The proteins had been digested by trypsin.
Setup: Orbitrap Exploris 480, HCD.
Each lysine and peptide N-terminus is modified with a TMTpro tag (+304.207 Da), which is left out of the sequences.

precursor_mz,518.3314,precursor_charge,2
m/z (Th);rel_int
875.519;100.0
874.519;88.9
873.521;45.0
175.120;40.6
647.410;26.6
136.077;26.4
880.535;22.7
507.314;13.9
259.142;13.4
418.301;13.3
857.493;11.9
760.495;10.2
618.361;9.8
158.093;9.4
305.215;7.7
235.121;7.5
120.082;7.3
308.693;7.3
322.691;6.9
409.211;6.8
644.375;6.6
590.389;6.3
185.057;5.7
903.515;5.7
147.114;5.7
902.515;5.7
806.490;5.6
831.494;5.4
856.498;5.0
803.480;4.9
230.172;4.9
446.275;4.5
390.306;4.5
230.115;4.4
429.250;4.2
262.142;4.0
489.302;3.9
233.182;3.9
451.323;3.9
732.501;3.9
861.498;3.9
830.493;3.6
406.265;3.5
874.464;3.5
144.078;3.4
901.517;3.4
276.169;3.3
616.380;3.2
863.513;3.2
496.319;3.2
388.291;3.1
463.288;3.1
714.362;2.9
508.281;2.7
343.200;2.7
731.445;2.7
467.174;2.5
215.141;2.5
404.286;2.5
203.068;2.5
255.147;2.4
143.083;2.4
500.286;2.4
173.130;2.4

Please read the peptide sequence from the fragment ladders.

With a charge of 2+, the precursor at m/z 518.3314 amounts to 1034.648 Da as a neutral molecule.

Beginning at water plus a proton (19.018), read the y ions from the C-terminus:
y1 175.120: +156.102 = R
y2 276.169: +101.049 = T
y4 446.275: +170.106 = a gap, perhaps A + V, or G + L/I
y6 618.361: +172.086 = a gap, perhaps A + T
Last y ion to whole peptide (MH+): 417.29 = L/I with the terminal +304.21

b-ion ladder, read starting at the N-terminus, from a single proton (1.007):
b1 418.301: +417.294 = L/I with the terminal +304.21
b3 590.389: +172.088 = a gap, perhaps A + T
b4 647.410: +57.021 = G
b5 760.495: +113.085 = L/I
Spacing between the final b ion and MH+ minus water: 257.15 = a gap, perhaps R + T

What the steps support is L<gap 172.088>GLTR; they leave the rest open. L = Leu or Ile.

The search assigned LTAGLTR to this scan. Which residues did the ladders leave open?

172.088 = TA (calculated 172.085)
The whole peptide comes to 1034.641 Da, against 1034.648 measured.

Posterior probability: 0.98
Explained peaks: 175.120: y1+; 276.169: y2+; 446.275: y4+; 618.361: y6+; 418.301: b1+; 590.389: b3+; 647.410: b4+; 760.495: b5+; 158.093: y1-NH3+; 259.142: y2-NH3+; 429.250: y4-NH3+; 500.286: y5-NH3+; 390.306: a1+; 732.501: a5+; 230.115: int. TAG; 343.200: int. TAGL; 305.215: tag ion